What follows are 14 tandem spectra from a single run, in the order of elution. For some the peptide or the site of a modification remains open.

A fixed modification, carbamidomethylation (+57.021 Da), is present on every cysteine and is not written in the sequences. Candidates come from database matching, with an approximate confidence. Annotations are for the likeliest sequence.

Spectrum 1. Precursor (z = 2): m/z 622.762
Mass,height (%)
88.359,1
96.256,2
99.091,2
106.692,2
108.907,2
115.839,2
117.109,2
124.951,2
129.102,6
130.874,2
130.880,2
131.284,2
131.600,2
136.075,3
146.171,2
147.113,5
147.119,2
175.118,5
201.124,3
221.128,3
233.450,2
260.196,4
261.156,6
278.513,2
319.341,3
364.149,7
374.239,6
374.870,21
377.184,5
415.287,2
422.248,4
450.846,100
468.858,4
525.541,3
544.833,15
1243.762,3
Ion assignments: -
Best match: no peptide assigned
Precursor neutral mass: 1243.509 Da

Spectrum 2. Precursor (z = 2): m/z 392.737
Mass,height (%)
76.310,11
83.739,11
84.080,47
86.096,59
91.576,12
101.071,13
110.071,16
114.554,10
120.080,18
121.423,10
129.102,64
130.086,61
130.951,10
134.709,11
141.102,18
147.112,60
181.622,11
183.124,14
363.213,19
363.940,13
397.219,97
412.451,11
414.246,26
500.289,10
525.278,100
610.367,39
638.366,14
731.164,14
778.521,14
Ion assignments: -
Best match: unassigned
Precursor neutral mass: 783.459 Da

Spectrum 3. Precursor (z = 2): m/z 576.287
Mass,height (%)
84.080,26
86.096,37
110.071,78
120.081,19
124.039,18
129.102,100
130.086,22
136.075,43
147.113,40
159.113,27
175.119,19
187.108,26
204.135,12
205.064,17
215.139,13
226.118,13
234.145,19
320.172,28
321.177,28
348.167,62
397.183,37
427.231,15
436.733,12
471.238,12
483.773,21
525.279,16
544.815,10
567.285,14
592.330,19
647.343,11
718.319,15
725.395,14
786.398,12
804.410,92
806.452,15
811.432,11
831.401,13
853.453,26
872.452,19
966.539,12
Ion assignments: -
Best match: not identified
Precursor neutral mass: 1150.559 Da

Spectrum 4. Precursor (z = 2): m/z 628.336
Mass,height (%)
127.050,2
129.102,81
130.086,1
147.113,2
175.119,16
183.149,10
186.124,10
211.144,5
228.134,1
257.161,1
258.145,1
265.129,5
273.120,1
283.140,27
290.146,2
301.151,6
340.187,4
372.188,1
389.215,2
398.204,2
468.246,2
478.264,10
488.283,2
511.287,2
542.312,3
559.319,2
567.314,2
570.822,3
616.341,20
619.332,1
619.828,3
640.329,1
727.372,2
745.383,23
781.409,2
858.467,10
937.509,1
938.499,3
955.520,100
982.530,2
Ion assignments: -
Best match: unidentified
Precursor neutral mass: 1254.657 Da

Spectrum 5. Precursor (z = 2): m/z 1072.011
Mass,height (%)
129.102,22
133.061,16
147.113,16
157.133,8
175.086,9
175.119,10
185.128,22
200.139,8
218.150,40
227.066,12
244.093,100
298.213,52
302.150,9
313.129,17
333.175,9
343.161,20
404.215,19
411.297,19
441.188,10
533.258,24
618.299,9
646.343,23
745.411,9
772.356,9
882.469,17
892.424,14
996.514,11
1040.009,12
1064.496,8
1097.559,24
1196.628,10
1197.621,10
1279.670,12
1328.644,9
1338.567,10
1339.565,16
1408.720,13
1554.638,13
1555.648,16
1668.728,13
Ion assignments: -
Best match: unknown
Precursor neutral mass: 2142.007 Da

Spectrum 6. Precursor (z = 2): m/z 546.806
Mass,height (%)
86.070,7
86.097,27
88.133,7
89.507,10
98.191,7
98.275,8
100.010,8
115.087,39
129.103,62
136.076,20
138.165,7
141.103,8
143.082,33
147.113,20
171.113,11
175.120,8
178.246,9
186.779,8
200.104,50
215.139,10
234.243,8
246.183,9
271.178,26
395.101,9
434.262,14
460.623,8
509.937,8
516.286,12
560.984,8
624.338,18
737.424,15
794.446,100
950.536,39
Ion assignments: -
Best match: no peptide assigned
Precursor neutral mass: 1091.597 Da

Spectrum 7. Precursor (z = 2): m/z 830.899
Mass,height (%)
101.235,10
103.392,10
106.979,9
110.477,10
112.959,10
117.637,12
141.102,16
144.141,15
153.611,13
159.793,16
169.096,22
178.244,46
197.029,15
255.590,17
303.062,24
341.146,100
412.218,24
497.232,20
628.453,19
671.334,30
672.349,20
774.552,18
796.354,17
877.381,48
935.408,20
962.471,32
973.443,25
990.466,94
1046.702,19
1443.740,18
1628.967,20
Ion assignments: -
Best match: unknown
Precursor neutral mass: 1659.783 Da

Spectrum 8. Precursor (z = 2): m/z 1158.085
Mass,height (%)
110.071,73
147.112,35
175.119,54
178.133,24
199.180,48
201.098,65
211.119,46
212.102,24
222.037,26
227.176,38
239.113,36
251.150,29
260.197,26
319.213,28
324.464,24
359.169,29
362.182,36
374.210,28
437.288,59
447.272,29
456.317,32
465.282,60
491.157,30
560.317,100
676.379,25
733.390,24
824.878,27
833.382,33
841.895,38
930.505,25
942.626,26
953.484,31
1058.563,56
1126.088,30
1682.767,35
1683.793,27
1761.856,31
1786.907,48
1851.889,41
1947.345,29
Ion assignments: -
Best match: no peptide assigned
Precursor neutral mass: 2314.155 Da

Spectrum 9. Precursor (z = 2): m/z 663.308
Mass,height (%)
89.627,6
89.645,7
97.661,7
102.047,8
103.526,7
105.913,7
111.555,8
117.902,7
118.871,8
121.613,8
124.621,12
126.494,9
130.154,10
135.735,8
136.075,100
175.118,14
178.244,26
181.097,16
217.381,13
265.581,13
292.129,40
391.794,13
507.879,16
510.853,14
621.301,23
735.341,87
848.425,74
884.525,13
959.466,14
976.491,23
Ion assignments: -
Best match: no reliable match
Precursor neutral mass: 1324.601 Da

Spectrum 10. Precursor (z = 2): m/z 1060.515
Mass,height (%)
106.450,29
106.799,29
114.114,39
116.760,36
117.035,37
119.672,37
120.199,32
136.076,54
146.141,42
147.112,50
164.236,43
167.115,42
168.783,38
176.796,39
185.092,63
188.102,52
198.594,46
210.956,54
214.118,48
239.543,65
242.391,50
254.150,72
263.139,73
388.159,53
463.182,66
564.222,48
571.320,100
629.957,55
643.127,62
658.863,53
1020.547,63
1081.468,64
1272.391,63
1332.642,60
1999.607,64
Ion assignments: -
Best match: no peptide assigned
Precursor neutral mass: 2119.015 Da

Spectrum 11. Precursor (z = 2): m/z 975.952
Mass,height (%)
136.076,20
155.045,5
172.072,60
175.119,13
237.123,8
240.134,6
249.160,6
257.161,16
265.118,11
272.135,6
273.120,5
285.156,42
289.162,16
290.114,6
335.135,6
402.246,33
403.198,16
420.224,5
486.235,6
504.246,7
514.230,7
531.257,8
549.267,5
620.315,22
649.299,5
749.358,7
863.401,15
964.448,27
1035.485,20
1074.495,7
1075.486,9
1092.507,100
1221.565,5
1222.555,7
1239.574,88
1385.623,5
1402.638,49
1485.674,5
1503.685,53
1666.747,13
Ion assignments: -
Best match: unknown
Precursor neutral mass: 1949.889 Da

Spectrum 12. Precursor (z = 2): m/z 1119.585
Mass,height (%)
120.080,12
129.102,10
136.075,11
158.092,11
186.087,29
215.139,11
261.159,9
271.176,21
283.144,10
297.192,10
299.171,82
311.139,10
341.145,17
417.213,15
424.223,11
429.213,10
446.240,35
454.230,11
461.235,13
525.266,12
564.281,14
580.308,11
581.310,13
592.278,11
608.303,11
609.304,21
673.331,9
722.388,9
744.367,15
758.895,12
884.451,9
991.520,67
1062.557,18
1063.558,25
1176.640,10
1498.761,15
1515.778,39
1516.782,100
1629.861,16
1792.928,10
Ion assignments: -
Best match: no reliable match
Precursor neutral mass: 2237.155 Da
Some peaks fit a peptide that may have been co-isolated: NALFYLPENLAPAKDNFATK, 2+, precursor 1119.08. Ions: 186.09 [b2], 299.17 [b3], 446.24 [b4], 580.31 [y5], 609.30 [b5], 722.39 [b6], 991.52 [y9], 1062.56 [y10], 1515.78 [y14]

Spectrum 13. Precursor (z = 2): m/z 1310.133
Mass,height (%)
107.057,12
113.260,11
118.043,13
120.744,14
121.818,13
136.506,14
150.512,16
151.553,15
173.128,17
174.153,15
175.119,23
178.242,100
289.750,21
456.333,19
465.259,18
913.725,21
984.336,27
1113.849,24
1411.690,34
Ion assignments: -
Best match: unknown
Precursor neutral mass: 2618.251 Da

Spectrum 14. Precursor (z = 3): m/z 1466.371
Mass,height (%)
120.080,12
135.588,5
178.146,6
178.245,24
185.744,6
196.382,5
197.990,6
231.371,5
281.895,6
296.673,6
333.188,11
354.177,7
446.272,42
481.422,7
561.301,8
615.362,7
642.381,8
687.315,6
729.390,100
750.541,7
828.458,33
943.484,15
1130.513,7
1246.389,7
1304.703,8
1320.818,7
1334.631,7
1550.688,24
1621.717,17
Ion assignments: -
Best match: no reliable match
Precursor neutral mass: 4396.091 Da

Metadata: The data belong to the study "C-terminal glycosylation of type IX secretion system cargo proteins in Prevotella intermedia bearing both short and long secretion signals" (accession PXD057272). Taxonomy: Prevotella intermedia ATCC 25611 = DSM 20706. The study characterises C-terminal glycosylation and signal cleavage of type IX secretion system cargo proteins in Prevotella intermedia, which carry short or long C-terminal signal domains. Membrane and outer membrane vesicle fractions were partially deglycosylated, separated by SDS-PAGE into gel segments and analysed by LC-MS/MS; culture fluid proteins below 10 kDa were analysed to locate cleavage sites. Sample details: strain: ATCC 25611; medium: brain-heart infusion and tryptic soy broth with hemin, vitamin K and cysteine; time: 24 h growth. The peptides come from proteins digested with trypsin. Instrument: Orbitrap Fusion Lumos.